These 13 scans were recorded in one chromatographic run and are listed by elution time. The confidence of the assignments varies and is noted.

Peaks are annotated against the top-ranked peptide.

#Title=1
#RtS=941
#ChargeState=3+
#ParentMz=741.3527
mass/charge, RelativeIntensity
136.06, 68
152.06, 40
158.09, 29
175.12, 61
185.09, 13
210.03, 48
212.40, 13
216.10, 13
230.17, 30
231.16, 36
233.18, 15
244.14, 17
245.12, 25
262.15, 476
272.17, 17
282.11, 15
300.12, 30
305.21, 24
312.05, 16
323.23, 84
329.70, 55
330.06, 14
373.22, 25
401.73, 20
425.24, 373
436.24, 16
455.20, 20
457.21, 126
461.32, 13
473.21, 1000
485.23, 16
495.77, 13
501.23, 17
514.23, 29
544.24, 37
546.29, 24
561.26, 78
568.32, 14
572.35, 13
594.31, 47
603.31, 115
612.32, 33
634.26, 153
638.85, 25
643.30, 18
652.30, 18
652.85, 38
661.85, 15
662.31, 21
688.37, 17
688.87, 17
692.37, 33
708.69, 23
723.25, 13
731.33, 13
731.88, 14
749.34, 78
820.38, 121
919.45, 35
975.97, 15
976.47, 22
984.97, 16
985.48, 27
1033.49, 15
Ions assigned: 175.12 = y_1; 262.15 = y_2; 561.26 = y_5; 662.31 = y_6; 749.34 = y_7; 820.38 = y_8; 919.45 = y_9; 1033.49 = y_10; 461.32 = b_1; 231.16 = b_1(2+); 652.30 = b_9(2+); 158.09 = y_1-NH3; 244.14 = y_2-H2O; 245.12 = y_2-NH3; 544.24 = y_5-NH3; 731.33 = y_7-H2O; 572.35 = b_2-NH3; 329.70 = b_3-H3PO4(2+); 373.22 = b_4-H3PO4(2+); 401.73 = b_5-H3PO4(2+); 485.23 = b_6-H2O(2+); 495.77 = b_7-H3PO4(2+); 546.29 = b_8-H3PO4(2+); 603.31 = b_9-H3PO4(2+); 643.30 = b_9-H2O(2+); 652.85 = b_10-H3PO4(2+); 688.37 = b_11-H3PO4(2+); 731.88 = b_12-H3PO4(2+); 708.69 = precursor-H3PO4(3+); 282.11 = int PSD-H2O; 300.12 = int PSD; 305.21 = cleaved tag; 688.87 = b_11-H3PO4(2+)+i
Peptide call: (+304.21)-RQS(+79.97)SGSTTNVASTPSDSR
Assignment confidence: 90%
Could also be: (+304.21)-RQSS(+79.97)GSTTNVASTPSDSR (5%)
The site of the modification is ambiguous.
Error: +3.0 ppm | Share of listed intensity explained: 40% | Species: Mus musculus

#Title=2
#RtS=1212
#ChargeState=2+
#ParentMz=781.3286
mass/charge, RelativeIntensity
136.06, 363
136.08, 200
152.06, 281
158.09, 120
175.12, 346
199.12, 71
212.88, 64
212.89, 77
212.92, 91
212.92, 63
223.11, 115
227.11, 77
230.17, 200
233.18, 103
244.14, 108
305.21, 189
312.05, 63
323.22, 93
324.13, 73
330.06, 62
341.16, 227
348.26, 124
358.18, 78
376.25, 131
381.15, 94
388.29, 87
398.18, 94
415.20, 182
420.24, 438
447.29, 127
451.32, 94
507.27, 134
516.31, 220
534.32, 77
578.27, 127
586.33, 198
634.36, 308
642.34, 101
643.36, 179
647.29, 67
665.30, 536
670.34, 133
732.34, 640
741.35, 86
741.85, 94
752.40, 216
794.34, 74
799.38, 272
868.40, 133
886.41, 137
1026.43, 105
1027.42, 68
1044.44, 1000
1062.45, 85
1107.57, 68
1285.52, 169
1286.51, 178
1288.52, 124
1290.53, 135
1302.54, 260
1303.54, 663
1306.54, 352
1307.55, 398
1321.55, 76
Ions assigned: 175.12 = y_1; 420.24 = b_1; 507.27 = b_2; 670.34 = b_3; 799.38 = b_4; 886.41 = b_5; 158.09 = y_1-NH3; 244.14 = y_2-H3PO4; 358.18 = y_3-H3PO4; 415.20 = y_4-H3PO4; 578.27 = y_5-H3PO4; 665.30 = y_6-H3PO4; 794.34 = y_7-H3PO4; 1044.44 = y_9-H3PO4; 868.40 = b_5-H2O; 642.34 = a_3; 732.34 = precursor-H3PO4(2+); 136.08 = immonium Y; 305.21 = cleaved tag
Peptide call: (+304.21)-DSYESYGNS(+79.97)R
Assignment confidence: 99%
Could also be: none
Error: +0.5 ppm | Share of listed intensity explained: 42% | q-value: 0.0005

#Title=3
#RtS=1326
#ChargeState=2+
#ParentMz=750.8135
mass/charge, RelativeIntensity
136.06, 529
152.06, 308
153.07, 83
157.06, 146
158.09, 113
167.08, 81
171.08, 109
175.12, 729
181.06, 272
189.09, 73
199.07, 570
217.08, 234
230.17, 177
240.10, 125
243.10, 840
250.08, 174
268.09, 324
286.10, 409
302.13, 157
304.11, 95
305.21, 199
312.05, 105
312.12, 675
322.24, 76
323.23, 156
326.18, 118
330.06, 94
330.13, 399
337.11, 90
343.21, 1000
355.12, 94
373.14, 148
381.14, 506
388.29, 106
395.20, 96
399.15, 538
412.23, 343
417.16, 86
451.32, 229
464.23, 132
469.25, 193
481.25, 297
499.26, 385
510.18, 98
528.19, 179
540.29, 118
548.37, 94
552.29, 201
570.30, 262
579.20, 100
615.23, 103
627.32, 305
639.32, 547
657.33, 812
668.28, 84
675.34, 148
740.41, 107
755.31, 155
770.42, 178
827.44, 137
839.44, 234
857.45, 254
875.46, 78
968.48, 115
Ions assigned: 175.12 = y_1; 343.21 = y_3; 668.28 = y_6; 755.31 = y_7; 243.10 = b_2; 330.13 = b_3; 417.16 = b_4; 158.09 = y_1-NH3; 326.18 = y_3-NH3; 412.23 = y_4-H3PO4; 499.26 = y_5-H3PO4; 570.30 = y_6-H3PO4; 657.33 = y_7-H3PO4; 770.42 = y_8-H3PO4; 857.45 = y_9-H3PO4; 312.12 = b_3-H2O; 399.15 = b_4-H2O; 528.19 = b_5-H2O; 615.23 = b_6-H2O; 302.13 = a_3; 189.09 = int ES-CO; 199.07 = int ES-H2O; 217.08 = int ES; 286.10 = int ESS-H2O; 304.11 = int ESS
Peptide call: (+42.01)-AESSESLSASS(+79.97)PAR
Assignment confidence: 98%
Could also be: none
Error: -1.1 ppm | Share of listed intensity explained: 55% | Species: Mus musculus

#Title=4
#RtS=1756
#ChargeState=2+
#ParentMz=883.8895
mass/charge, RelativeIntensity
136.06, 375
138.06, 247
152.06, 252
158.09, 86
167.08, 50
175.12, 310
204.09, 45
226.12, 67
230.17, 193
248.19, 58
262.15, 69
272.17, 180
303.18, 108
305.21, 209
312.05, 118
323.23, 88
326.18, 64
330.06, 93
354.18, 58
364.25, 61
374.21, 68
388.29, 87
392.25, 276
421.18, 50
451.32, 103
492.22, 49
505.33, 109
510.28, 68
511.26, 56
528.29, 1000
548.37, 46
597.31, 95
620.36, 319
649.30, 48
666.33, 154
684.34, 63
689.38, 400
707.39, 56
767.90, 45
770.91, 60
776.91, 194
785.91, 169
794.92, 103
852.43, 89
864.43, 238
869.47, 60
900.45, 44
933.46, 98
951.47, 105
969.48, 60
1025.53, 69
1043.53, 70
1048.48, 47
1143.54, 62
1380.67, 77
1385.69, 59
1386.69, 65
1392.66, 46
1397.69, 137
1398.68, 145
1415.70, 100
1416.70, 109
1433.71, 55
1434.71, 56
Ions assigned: 175.12 = y_1; 303.18 = y_3; 374.21 = y_4; 528.29 = y_6; 392.25 = b_1; 505.33 = b_2; 620.36 = b_3; 707.39 = b_4; 158.09 = y_1-NH3; 511.26 = y_6-NH3; 597.31 = y_7-H3PO4; 684.34 = y_8-H3PO4; 689.38 = b_4-H2O; 364.25 = a_1; 226.12 = int PGA; 354.18 = int PGAGA; 305.21 = cleaved tag
Peptide call: (+304.21)-SLDSPT(+79.97)SS(+79.97)PGAGAR
Assignment confidence: 55%
Could also be: (+304.21)-SLDS(+79.97)PTSS(+79.97)PGAGAR (40%); (+304.21)-SLDSPTS(+79.97)S(+79.97)PGAGAR (5%)
The site of the modification is ambiguous.
Species: Mus musculus

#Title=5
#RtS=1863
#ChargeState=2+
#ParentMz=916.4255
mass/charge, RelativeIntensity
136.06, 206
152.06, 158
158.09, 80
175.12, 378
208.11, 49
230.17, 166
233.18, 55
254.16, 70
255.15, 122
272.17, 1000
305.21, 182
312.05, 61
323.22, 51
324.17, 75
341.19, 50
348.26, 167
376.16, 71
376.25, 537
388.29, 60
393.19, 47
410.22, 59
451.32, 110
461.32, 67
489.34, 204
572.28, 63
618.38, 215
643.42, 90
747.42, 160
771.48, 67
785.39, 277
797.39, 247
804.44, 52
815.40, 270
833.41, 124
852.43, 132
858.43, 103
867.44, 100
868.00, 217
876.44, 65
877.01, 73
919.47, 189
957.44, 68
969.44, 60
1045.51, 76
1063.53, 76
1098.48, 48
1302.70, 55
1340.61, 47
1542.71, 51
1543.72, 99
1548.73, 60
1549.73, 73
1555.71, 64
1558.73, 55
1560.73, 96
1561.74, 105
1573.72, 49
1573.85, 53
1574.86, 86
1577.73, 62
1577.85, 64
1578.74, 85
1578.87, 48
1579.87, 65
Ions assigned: 175.12 = y_1; 272.17 = y_2; 376.25 = b_1; 489.34 = b_2; 618.38 = b_3; 747.42 = b_4; 804.44 = b_5; 919.47 = b_6; 1063.53 = b_8; 158.09 = y_1-NH3; 254.16 = y_2-H2O; 255.15 = y_2-NH3; 341.19 = y_3-H3PO4; 572.28 = y_6-H3PO4; 376.16 = y_7-H2O(2+); 815.40 = y_9-H3PO4; 1045.51 = b_8-H2O; 348.26 = a_1; 867.44 = precursor-H3PO4(2+); 305.21 = cleaved tag
Peptide call: (+304.21)-ALEEGDGSVSGSS(+79.97)PR
Assignment confidence: 95%
Could also be: none
Error: +2.3 ppm | Share of listed intensity explained: 51% | Species: Mus musculus

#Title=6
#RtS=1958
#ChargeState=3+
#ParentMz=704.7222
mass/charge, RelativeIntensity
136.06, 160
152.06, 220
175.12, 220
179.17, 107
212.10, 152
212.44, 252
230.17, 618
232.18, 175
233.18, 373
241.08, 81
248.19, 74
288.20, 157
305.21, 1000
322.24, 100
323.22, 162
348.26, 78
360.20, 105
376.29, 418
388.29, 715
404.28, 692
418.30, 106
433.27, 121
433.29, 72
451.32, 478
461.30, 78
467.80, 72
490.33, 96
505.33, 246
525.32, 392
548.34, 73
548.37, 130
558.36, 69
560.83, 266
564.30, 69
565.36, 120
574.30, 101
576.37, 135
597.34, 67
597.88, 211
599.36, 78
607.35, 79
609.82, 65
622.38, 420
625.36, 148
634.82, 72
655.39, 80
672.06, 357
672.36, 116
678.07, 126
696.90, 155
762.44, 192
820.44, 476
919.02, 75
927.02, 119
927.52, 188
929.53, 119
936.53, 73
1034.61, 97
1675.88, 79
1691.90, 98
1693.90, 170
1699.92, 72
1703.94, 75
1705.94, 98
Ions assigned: 451.32 = y_1; 565.36 = y_2; 622.38 = y_3; 404.28 = b_1; 505.33 = b_2; 576.37 = b_3; 820.44 = b_5; 655.39 = b_7(2+); 548.34 = y_2-NH3; 762.44 = y_5-H3PO4; 597.88 = y_6-H3PO4(2+); 558.36 = b_3-H2O; 696.90 = b_8-H3PO4(2+); 376.29 = a_1; 548.37 = a_3; 672.06 = precursor-H3PO4(3+); 305.21 = cleaved tag
Peptide call: (+304.21)-VTAEDK(+304.21)GT(+79.97)GNK(+304.21)
Assignment confidence: 99%
Could also be: none
Error: +0.1 ppm | Share of listed intensity explained: 42% | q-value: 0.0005 | Species: Mus musculus

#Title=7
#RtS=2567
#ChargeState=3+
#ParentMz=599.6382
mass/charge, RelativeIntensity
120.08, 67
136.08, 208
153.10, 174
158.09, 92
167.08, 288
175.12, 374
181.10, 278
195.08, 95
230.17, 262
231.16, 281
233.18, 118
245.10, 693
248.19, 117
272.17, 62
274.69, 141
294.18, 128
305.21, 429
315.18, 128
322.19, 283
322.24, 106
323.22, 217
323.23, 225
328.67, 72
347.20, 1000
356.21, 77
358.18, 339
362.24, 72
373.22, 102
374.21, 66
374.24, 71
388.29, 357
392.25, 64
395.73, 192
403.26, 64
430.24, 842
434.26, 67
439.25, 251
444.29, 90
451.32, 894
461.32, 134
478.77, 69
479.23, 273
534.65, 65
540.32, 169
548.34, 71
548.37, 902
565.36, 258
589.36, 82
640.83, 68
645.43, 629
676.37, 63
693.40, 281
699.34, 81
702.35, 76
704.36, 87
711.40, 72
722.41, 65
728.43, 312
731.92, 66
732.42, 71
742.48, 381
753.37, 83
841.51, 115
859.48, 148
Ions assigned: 451.32 = y_1; 548.37 = y_2; 274.69 = y_2(2+); 645.43 = y_3; 323.22 = y_3(2+); 742.48 = y_4; 461.32 = b_1; 231.16 = b_1(2+); 693.40 = b_3-H3PO4; 347.20 = b_3-H3PO4(2+); 395.73 = b_4-H3PO4(2+); 479.23 = b_5-H3PO4(2+); 136.08 = immonium Y; 305.21 = cleaved tag
Peptide call: (+304.21)-RYS(+79.97)PS(+79.97)PPPK(+304.21)
Assignment confidence: 99%
Could also be: none
Error: +0.4 ppm | Share of listed intensity explained: 43% | Species: Mus musculus

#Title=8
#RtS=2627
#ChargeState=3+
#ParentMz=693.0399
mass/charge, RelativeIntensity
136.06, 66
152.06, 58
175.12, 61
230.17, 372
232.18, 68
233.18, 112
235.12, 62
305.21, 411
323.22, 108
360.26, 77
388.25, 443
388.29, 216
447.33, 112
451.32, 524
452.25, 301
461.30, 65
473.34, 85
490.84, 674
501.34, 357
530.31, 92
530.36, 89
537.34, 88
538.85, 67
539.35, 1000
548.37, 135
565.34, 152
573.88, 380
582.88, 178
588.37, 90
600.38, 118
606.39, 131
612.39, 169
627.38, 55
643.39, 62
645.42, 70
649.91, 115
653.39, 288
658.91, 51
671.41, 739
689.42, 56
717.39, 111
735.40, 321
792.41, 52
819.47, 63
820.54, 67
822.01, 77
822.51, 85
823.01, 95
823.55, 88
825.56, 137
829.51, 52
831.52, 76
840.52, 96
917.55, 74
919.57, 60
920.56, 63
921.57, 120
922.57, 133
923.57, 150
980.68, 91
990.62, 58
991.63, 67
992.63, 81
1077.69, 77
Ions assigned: 451.32 = y_1; 980.68 = y_3; 490.84 = y_3(2+); 452.25 = b_1; 565.34 = b_2; 573.88 = y_5-H3PO4(2+); 501.34 = b_2-CH4SO; 588.37 = b_3-CH4SO; 735.40 = b_4-H3PO4; 537.34 = a_2; 305.21 = cleaved tag
Peptide call: (+304.21)-M(+15.99)IST(+79.97)PS(+79.97)PK(+304.21)K(+304.21)
Assignment confidence: 75%
Could also be: (+304.21)-M(+15.99)IS(+79.97)TPS(+79.97)PK(+304.21)K(+304.21) (20%)
The site of the modification is ambiguous.
Species: Mus musculus

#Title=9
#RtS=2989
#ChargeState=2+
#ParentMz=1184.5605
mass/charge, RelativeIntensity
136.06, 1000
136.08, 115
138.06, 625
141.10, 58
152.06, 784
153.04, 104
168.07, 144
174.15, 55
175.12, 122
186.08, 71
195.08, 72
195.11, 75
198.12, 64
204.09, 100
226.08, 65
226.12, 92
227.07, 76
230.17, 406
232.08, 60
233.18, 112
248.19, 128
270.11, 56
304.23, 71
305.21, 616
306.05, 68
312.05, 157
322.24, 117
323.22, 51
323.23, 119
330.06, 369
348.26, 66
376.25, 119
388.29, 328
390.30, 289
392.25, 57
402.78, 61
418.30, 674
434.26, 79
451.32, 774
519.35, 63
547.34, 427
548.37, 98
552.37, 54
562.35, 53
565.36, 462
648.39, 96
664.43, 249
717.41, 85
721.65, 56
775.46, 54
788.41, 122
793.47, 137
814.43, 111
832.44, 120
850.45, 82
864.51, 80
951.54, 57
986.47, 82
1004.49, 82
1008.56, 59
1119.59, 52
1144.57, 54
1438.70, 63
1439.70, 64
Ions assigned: 451.32 = y_1; 565.36 = y_2; 664.43 = y_3; 793.47 = y_4; 864.51 = y_5; 951.54 = y_6; 1008.56 = y_7; 1438.70 = y_11; 418.30 = b_1; 547.34 = b_2; 648.39 = b_3; 775.46 = y_4-H2O; 1119.59 = y_8-H2O; 717.41 = b_4-H3PO4; 832.44 = b_5-H3PO4; 1004.49 = b_7-H3PO4; 390.30 = a_1; 519.35 = a_2; 305.21 = cleaved tag; 1439.70 = y_11+i
Peptide call: (+304.21)-LETS(+79.97)DGDEEGSAEVNK(+304.21)
Assignment confidence: 98%
Could also be: none
Error: +3.7 ppm | Share of listed intensity explained: 40% | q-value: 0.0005 | Species: Mus musculus

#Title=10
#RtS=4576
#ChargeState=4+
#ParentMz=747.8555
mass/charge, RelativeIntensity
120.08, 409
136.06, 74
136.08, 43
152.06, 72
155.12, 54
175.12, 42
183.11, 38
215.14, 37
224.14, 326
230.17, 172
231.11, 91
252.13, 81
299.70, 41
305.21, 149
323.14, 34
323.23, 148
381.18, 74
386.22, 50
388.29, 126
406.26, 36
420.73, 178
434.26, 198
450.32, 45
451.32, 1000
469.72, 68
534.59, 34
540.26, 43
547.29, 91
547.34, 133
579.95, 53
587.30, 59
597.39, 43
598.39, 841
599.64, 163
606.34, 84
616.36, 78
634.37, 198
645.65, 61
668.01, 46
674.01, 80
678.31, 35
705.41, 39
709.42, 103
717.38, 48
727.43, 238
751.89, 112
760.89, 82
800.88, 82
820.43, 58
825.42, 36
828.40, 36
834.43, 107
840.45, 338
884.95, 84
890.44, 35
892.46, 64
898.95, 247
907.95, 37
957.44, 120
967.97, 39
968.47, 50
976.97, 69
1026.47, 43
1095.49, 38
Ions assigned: 451.32 = y_1; 598.39 = y_2; 299.70 = y_2(2+); 727.43 = y_3; 434.26 = b_1; 547.34 = b_2; 634.37 = b_3; 386.22 = b_4(2+); 469.72 = b_5(2+); 540.26 = b_11(3+); 709.42 = y_3-H2O; 968.47 = y_13-H2O(2+); 616.36 = b_3-H2O; 840.45 = b_5-H3PO4; 420.73 = b_5-H3PO4(2+); 717.38 = b_10-H3PO4(2+); 760.89 = b_11-H3PO4(2+); 800.88 = b_11-H2O(2+); 834.43 = b_12-H3PO4(2+); 898.95 = b_13-H3PO4(2+); 406.26 = a_1; 120.08 = immonium F; 305.21 = cleaved tag
Peptide call: (+304.21)-ELSHS(+79.97)PPRENSFESS(+79.97)LEFK(+304.21)
Assignment confidence: 50%
Could also be: (+304.21)-ELSHS(+79.97)PPRENSFES(+79.97)SLEFK(+304.21) (45%)
The site of the modification is ambiguous.
Species: Mus musculus

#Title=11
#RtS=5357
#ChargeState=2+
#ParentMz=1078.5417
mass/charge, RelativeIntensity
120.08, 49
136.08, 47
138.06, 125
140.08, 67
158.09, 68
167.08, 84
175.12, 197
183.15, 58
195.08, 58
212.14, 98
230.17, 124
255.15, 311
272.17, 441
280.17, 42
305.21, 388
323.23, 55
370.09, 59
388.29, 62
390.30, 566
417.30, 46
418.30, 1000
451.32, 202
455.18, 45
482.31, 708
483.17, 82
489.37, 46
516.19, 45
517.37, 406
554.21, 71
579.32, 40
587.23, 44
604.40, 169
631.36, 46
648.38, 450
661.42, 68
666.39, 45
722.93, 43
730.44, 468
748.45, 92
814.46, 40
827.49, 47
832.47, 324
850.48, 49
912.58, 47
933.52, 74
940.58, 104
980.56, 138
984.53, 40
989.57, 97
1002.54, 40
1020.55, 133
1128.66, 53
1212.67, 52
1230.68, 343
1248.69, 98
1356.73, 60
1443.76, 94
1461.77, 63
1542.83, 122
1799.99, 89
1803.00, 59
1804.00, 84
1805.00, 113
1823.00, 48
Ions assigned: 175.12 = y_1; 272.17 = y_2; 482.31 = y_4; 666.39 = y_6; 418.30 = b_1; 517.37 = b_2; 604.40 = b_3; 661.42 = b_4; 158.09 = y_1-NH3; 255.15 = y_2-NH3; 648.38 = y_6-H2O; 832.47 = y_8-H3PO4; 933.52 = y_9-H3PO4; 1230.68 = y_12-H3PO4; 730.44 = b_5-H3PO4; 827.49 = b_6-H3PO4; 940.58 = b_7-H3PO4; 1020.55 = b_7-H2O; 1128.66 = b_9-H3PO4; 390.30 = a_1; 489.37 = a_2; 305.21 = cleaved tag
Peptide call: (+304.21)-IVSGS(+79.97)PISTPS(+79.97)PSPLPR
Assignment confidence: 45%
Could also be: (+304.21)-IVSGS(+79.97)PISTPSPS(+79.97)PLPR (45%); (+304.21)-IVSGS(+79.97)PIST(+79.97)PSPSPLPR (5%)
The site of the modification is ambiguous.
Species: Mus musculus

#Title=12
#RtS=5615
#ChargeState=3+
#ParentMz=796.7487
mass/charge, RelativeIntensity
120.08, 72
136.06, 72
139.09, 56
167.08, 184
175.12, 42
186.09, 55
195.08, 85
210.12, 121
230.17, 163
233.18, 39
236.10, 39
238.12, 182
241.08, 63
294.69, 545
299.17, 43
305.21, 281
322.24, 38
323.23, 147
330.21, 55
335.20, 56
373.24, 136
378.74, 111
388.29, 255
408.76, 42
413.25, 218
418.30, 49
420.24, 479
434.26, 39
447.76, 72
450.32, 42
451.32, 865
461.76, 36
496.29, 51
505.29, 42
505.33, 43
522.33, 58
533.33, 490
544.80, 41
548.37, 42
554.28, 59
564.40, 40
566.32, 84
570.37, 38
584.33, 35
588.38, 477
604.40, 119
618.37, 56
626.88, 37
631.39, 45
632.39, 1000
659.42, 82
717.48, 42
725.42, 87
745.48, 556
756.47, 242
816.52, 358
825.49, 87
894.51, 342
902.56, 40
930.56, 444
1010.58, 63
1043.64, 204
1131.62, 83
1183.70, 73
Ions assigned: 451.32 = y_1; 588.38 = y_2; 294.69 = y_2(2+); 659.42 = y_3; 330.21 = y_3(2+); 756.47 = y_4; 378.74 = y_4(2+); 554.28 = y_7(2+); 420.24 = b_1; 533.33 = b_2; 632.39 = b_3; 745.48 = b_4; 816.52 = b_5; 930.56 = b_6; 1043.64 = b_7; 570.37 = y_2-H2O; 825.49 = y_5-H3PO4; 413.25 = y_5-H3PO4(2+); 505.29 = y_7-H3PO4(2+); 1183.70 = b_9-H3PO4; 505.33 = a_2; 604.40 = a_3; 717.48 = a_4; 902.56 = a_6; 186.09 = int AN; 299.17 = int LAN; 305.21 = cleaved tag
Peptide call: (+304.21)-DLVLANLAS(+79.97)PSS(+79.97)PAHK(+304.21)
Assignment confidence: 98%
Could also be: none
Error: +4.0 ppm | Share of listed intensity explained: 70% | Species: Mus musculus

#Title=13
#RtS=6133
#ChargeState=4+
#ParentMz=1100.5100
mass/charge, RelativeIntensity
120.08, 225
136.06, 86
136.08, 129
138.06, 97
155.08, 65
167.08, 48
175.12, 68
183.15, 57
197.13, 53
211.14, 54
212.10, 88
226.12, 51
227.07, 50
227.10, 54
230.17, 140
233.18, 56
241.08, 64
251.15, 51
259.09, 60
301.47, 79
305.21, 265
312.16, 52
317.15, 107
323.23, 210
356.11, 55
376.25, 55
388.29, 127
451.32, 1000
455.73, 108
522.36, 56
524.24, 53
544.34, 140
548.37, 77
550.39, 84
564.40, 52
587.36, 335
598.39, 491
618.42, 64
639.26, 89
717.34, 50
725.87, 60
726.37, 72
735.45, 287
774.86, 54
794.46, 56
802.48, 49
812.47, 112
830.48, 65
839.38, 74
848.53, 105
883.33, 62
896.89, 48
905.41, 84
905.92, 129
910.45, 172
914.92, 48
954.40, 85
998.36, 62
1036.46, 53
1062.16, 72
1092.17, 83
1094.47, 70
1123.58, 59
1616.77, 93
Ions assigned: 451.32 = y_1; 598.39 = y_2; 735.45 = y_3; 848.53 = y_4; 910.45 = b_5; 455.73 = b_5(2+); 717.34 = b_10(2+); 774.86 = b_11(2+); 839.38 = b_12(2+); 896.89 = b_13(2+); 954.40 = b_14(2+); 587.36 = b_3-H3PO4; 812.47 = b_5-H3PO4; 725.87 = b_11-H3PO4(2+); 905.41 = b_14-H3PO4(2+); 1036.46 = b_16-H3PO4(2+); 226.12 = int PQ; 241.08 = int EE-H2O; 251.15 = int LH; 259.09 = int EE; 524.24 = int PPAEE; 639.26 = int PPAEED; 120.08 = immonium F; 136.08 = immonium Y; 305.21 = cleaved tag; 726.37 = b_11-H3PO4(2+)+i; 905.92 = b_14-H3PO4(2+)+i
Peptide call: [+304.2071]-GRS[+79.9663]PQPPAEEDEDDFDDTLVAIDTYNC[+58.0055]DLHFK[+304.2071]
Assignment confidence: 90%
Could also be: none
Species: Mus musculus

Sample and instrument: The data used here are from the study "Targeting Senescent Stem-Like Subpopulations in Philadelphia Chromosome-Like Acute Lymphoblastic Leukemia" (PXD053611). In terms of species, the sample is from Mus musculus. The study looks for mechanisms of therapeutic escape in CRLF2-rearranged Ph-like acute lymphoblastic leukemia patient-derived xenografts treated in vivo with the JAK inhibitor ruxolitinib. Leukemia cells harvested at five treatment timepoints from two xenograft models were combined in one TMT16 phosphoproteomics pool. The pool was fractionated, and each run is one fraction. Cells were lysed, digested, desalted and labelled with TMT16, then pooled. The pool was separated by high-pH HPLC into 40 fractions concatenated to 20. Phosphopeptides were enriched with TiO2 and analysed on a Q Exactive HF. Conditions of this sample: run type: fraction series; material: leukemia cells from xenograft; health: CRLF2-rearranged Ph-like B-cell acute lymphoblastic leukemia; treatment: ruxolitinib in vivo; extract: TiO2 phosphopeptide enrichment; mixed channels: ruxolitinib 0, 3, 7, 28, 56 days in two xenograft models; fraction: 9. Enzyme: trypsin. Mass spectrometer: Q Exactive HF. Fragmentation method: HCD.